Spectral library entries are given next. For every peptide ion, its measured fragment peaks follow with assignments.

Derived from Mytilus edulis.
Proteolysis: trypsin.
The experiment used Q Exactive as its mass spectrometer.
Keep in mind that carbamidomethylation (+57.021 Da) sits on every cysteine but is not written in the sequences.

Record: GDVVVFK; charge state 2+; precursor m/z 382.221
56.0499=2%
69.0702=6%
70.0655=13%
72.0811=83% <V immonium>
84.0446=2%
84.0810=20% <K-NH3 immonium>
86.0966=100%
88.0391=2% <D immonium>
101.0709=6%
101.1074=2% <K immonium>
102.0551=4%
110.0712=1%
120.0805=25% <F immonium>
127.0499=26%
129.1019=37% <y1-H2O>
130.0859=17% <y1-NH3>
136.0753=6%
140.0708=1%
145.0602=8% <a2>
147.1123=30% <y1>
169.1331=3%
171.1486=12%
173.0551=10% <b2>
175.1186=1%
183.1489=1%
187.1071=9%
196.1204=1%
197.1284=2%
199.1435=15%
209.0914=3%
215.1049=2%
215.1383=14%
217.0971=1%
217.1330=4%
219.1489=5%
221.0920=1%
226.1178=11%
226.1544=1%
228.1344=2%
233.1640=6%
235.1072=1%
243.1317=5%
244.1279=7% <a3>
244.1648=5%
247.1436=2%
249.1223=5%
259.1079=2%
261.1551=24%
272.1235=5% <b3>
276.1702=6% <y2-H2O>
277.1174=5%
292.1289=2%
294.1803=38% <y2>
297.2299=2%
298.2107=4% <internal VVV>
325.1872=4%
325.2234=1%
357.2134=1%
371.1923=1% <b4>
374.2386=4%
390.2033=2%
391.2342=5%
393.2483=17% <y3>
492.3165=17% <y4>
501.3021=2%
521.3061=9%
537.3066=2%
591.3831=6% <y5>
632.3383=2%
636.3716=2%
650.3494=7%
Certainty: secure

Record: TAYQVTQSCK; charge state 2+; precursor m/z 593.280
84.0447=5% <Q-NH3 immonium>
84.0809=9% <K-NH3 immonium>
86.0961=4%
91.0536=1%
100.0753=1%
101.0709=12% <Q immonium>
105.0656=1%
110.0711=1%
112.0865=2%
115.0860=1%
119.0484=3%
126.0546=1%
129.1018=12% <y1-H2O>
130.0854=4% <y1-NH3>
133.0420=1% <C(cam) immonium>
136.0751=100% <Y immonium>
145.0853=1%
145.0965=41% <a2>
147.0426=3%
147.1122=9% <y1>
158.0911=3%
173.0913=23% <b2>
175.1185=7%
181.0964=15%
183.1115=4% <internal VT-H2O>
198.0854=1%
200.1373=3% <internal QV-CO>
201.1221=2% <internal VT>
207.1118=6% <internal AY-CO>
228.1314=3% <internal QV>
230.1136=6% <internal TQ>
233.1282=6%
235.1056=3% <internal AY>
239.0911=1%
244.1645=5%
246.1798=1%
248.0678=3% <internal SC>
261.1213=4%
275.1020=6%
285.0063=4%
289.1308=1% <y2-H2O>
290.1129=1% <y2-NH3>
291.1323=1%
292.1278=29% <internal YQ>
299.0624=1%
301.1852=3%
307.1416=14% <y2>
311.1690=3% <internal QVT-H2O>
316.1609=6%
317.1428=1% <internal TQS>
318.1448=1% <b3-H2O>
329.1796=1% <internal QVT>
333.1891=2%
336.1546=5% <b3>
348.1907=5%
353.1788=2%
355.0676=6%
362.1675=3%
363.1646=1% <internal AYQ>
391.1942=4% <internal YQV>
394.1741=26% <y3>
409.2428=1%
416.7010=5% <y7-H2O²⁺>
417.1970=2% <y7-NH3²⁺>
436.2129=2%
464.2120=3% <b4>
489.7190=1%
504.2232=4% <y4-H2O>
505.2067=8% <y4-NH3>
522.2307=8% <y4>
529.3076=1%
533.2669=2%
535.2805=1%
549.2686=1%
575.2869=3%
576.2755=8%
605.2667=1% <y5-H2O>
623.2791=42% <y5>
650.3058=1%
704.3226=3%
722.3470=42% <y6>
796.4175=1%
815.3633=3%
832.3961=5% <y7-H2O>
833.3797=23% <y7-NH3>
850.4055=16% <y7>
867.3668=1%
1013.4669=14% <y8>
1084.5084=1% <y9>
Certainty: secure

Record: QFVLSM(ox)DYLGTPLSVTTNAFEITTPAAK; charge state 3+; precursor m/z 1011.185
211.1439=9% <internal PL>
218.1497=14% <y2>
231.1130=4%
240.1341=9% <internal PAA>
248.1393=10% <a2>
258.1223=6% <b2-H2O>
258.1455=3%
270.1439=8% <internal TPA>
276.1337=14% <b2>
277.1177=9% <internal FE>
280.1649=42% <internal PLS-H2O>
289.1860=4% <y3>
298.1393=8%
298.1757=16% <internal PLS>
342.4150=4%
348.1566=4% <internal LSM(ox)>
350.1017=11% <internal SM(ox)D>
357.1892=10% <b3-H2O>
358.1761=11% <b3-NH3>
375.2020=23% <b3>
379.2326=9%
386.2389=100% <y4>
388.1805=6% <internal TTNA>
390.1999=4% <internal FEI>
406.2074=3%
426.1320=4% <internal M(ox)DY>
463.1843=9% <internal LSM(ox)D>
469.2782=7% <y5-H2O>
470.2770=7% <b4-H2O>
471.2520=5% <b4-NH3>
480.2811=8%
487.2889=27% <y5>
498.2896=6% <internal PLSVT>
513.1624=6% <internal SM(ox)DY>
556.2734=3%
557.2698=7%
558.2863=8% <b5-NH3>
574.2857=7%
575.2838=7%
588.3354=31% <y6>
626.2485=9%
701.4224=24% <y7>
702.4172=8%
722.3376=7%
732.3606=3%
740.3301=3%
741.3585=4%
760.3590=4%
784.4183=10%
819.3688=4% <b7-H2O>
820.3608=11% <b7-NH3>
827.3731=8%
830.4619=26% <y8>
837.3668=11%
838.3883=7%
851.4245=3%
860.4172=3%
867.9391=9%
898.4100=7%
936.4588=3%
942.4940=7%
943.4788=3%
976.4506=4%
977.5290=42% <y9>
982.4252=8% <b8-H2O>
983.4258=11% <b8-NH3>
984.4077=7%
1000.4359=14% <b8>
1031.5244=3%
1048.5680=27% <y10>
1060.5265=7%
1095.5176=7% <b9-H2O>
1096.5017=6% <b9-NH3>
1113.5265=16% <b9>
1124.5684=7%
1145.5924=7% <y11-NH3>
1162.6073=22% <y11>
1170.5667=4%
1171.5715=6%
1189.5974=3%
1226.5873=4%
1227.5691=3%
1236.5491=3%
1246.6223=4% <y12-NH3>
1253.5822=18% <b11-H2O>
1254.5861=18% <b11-H2O isotope>
1257.6361=3%
1263.6544=24% <y12>
1271.6050=19% <b11>
1329.6704=7%
1364.7012=35% <y13>
1366.6932=8%
1403.7542=8%
1463.7506=9%
1464.7623=12%
1532.7404=3%
1550.7805=14%
1551.8099=14%
1637.8276=4%
1760.9524=8% <y17>
Certainty: secure

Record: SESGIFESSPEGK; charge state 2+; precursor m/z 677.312
101.0710=3%
102.0548=13% <E immonium>
104.0528=10%
110.0712=11%
120.0805=44% <F immonium>
126.0548=14%
129.1018=64% <y1-H2O>
130.0857=13% <y1-NH3>
136.0751=22%
141.1017=3%
143.0804=3%
143.1175=4%
144.0651=3%
145.0601=3% <internal SG>
147.1120=17% <y1>
154.0490=11%
158.0918=3%
159.0762=3%
171.0755=14%
174.0574=2%
175.1182=29%
183.1128=3%
185.0910=8% <internal SP>
189.0861=47% <a2>
199.0706=8% <b2-H2O>
199.1067=7% <internal PE-CO>
200.1384=10%
201.0684=3%
204.1334=26% <y2>
213.0863=10%
215.1379=10%
217.0809=46% <b2>
219.0785=4%
226.1186=4%
226.1539=3%
227.1016=8% <internal PE>
230.1132=3%
230.1491=9%
233.1647=7% <internal IF-CO>
240.1331=9% <internal SGI-H2O>
241.0807=3%
243.1334=9%
244.0906=3%
246.1806=3%
247.0738=3%
258.1427=13% <internal SGI>
261.1591=4% <internal IF>
262.1403=3%
271.1757=7%
277.1179=6% <internal FE>
283.1436=4%
284.1210=11% <internal PEG>
285.1435=7%
286.1026=7% <b3-H2O>
302.1355=3%
304.1129=7% <b3>
315.1309=3%
315.1654=3% <y3-H2O>
323.1696=3%
325.1143=3%
327.1646=3%
328.1138=6%
333.1766=8% <y3>
341.1447=3%
343.1241=26% <b4-H2O>
343.1621=3%
361.1345=12% <b4>
390.2000=8% <internal IFE>
412.2192=9% <y4-H2O>
418.2440=9%
428.2115=4%
430.2280=100% <y4>
446.2246=10%
456.2092=11% <b5-H2O>
517.2595=24% <y5>
534.2575=2%
548.3521=10%
586.2911=2%
604.2912=33% <y6>
616.3075=3%
659.3876=14%
660.2737=3%
715.3257=8% <y7-H2O>
733.3324=29% <y7>
757.3087=6%
773.3661=3%
800.8374=3%
802.3569=3%
844.3787=4%
846.3856=3%
854.3616=15%
862.3920=3% <y8-H2O>
880.4008=80% <y8>
901.4323=3%
918.4579=7%
993.4808=8% <y9>
1050.5085=15% <y10>
1129.4562=2%
1137.5375=28% <y11>
1227.5935=2%
Certainty: secure

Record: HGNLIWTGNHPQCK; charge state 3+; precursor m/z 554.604
120.0801=6%
129.1021=72% <y1-H2O>
130.0650=22%
130.0861=19% <y1-NH3>
133.0424=15% <C(cam) immonium>
136.0753=15%
143.1177=23%
147.1127=26% <y1>
157.1330=16%
159.0913=51% <W immonium>
171.1122=13%
172.0710=6%
175.1181=10%
181.0603=5%
189.0694=5%
195.0882=21% <b2>
199.1076=4%
199.1797=15%
200.1389=5%
215.1387=5%
216.1336=5%
223.1540=6%
226.1172=13%
227.1734=5%
234.1437=18%
240.1337=12%
241.1273=4%
249.0974=4%
251.1494=4%
258.1434=5%
267.1081=4%
272.1713=17%
285.1538=6% <internal GNL>
291.1191=17% <b3-H2O>
302.1523=6%
305.1809=5%
307.1426=26% <y2>
309.1291=30% <b3>
333.1210=6%
373.1823=4%
382.1839=4%
386.1508=4% <internal PQC>
394.1769=23%
394.2140=21%
408.7031=15%
417.1906=5% <y3-H2O>
418.1711=5% <y3-NH3>
422.2140=54% <b4>
465.2126=20%
468.7266=6%
469.2348=11%
477.7362=22%
491.7315=51%
497.2101=5%
507.3021=16% <a5>
532.2555=64% <y4>
535.3000=46% <b5>
548.2676=22%
564.2604=4% <y9²⁺>
566.2595=57%
568.2604=11%
587.3107=11%
589.7915=6%
590.2941=10%
596.2547=4%
598.7963=17%
618.2632=5%
621.2833=5%
625.3126=5%
651.3011=5%
669.3222=4% <y5>
675.3412=5%
679.3444=35%
688.3569=12%
708.3214=24%
716.3577=39%
717.3500=20%
721.3755=5% <b6>
751.3080=5%
783.3555=5% <y6>
807.3848=21%
816.4029=6%
817.4067=44%
823.3525=4% <y7-NH3>
840.3716=18% <y7>
845.3978=100%
866.4213=13%
880.3450=18%
922.4066=14%
924.4067=6% <y8-NH3>
937.4641=20%
938.4522=14%
941.4219=22% <y8>
976.4540=4% <b9-NH3>
977.4860=10%
982.4586=26%
993.4370=10%
994.4418=13%
1127.4961=19% <y9>
1533.2451=4%
Certainty: secure

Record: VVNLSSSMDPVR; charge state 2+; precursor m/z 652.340
101.0709=10%
102.0549=11%
110.0713=92%
120.0808=56%
129.1021=86%
130.0859=21%
136.0754=79%
138.0660=4%
141.1023=3%
143.1178=4%
147.1125=32%
169.0972=4%
169.1331=3%
171.1490=54% <a2>
173.1280=11%
175.1189=30% <y1>
183.1127=13%
185.1647=8%
187.0712=4%
187.1071=18%
199.1064=4%
199.1440=36% <b2>
200.1388=39%
201.1232=14%
202.0818=7%
207.1127=3%
209.0902=4%
210.0246=10%
213.1593=4%
214.1185=13%
217.0809=8%
223.1550=24%
226.1181=21%
227.1018=4%
228.1333=14%
233.1646=17%
242.1494=10%
244.1288=10%
249.1595=15%
251.1501=19%
257.1391=4%
259.1039=11%
261.1560=32%
276.1328=4%
282.1800=9%
283.1425=9%
285.1344=18%
288.2010=8%
297.1558=4% <internal NLS-H2O>
313.1291=4%
313.1862=45% <b3>
315.1670=4% <internal NLS>
354.2152=10% <y3-NH3>
361.1535=5%
361.1975=11%
371.2395=100% <y3>
372.1877=8%
379.2054=11%
380.2071=18%
390.1974=8%
393.1835=4%
398.2179=84%
486.2646=9% <y4>
501.2333=9%
511.3013=11%
513.7510=4%
516.3130=4%
518.2581=4%
522.2665=29%
526.2770=10%
588.3065=9%
617.3075=4% <y5>
639.3567=11%
654.3354=4%
665.3267=20%
686.4202=9%
693.3312=3%
704.3386=21% <y6>
775.3691=11%
776.3592=18%
783.3752=10%
786.4215=4%
788.4271=4%
789.4253=6%
791.3704=43% <y7>
793.3842=22%
840.3906=9%
872.4907=4%
878.4016=95% <y8>
898.4037=7%
906.4670=37%
962.4554=4%
991.4858=28% <y9>
1003.4508=7%
1028.4580=26%
1043.5271=16%
1088.5061=8% <y10-NH3>
1105.5264=58% <y10>
1141.5255=4%
1215.5609=4%
Certainty: secure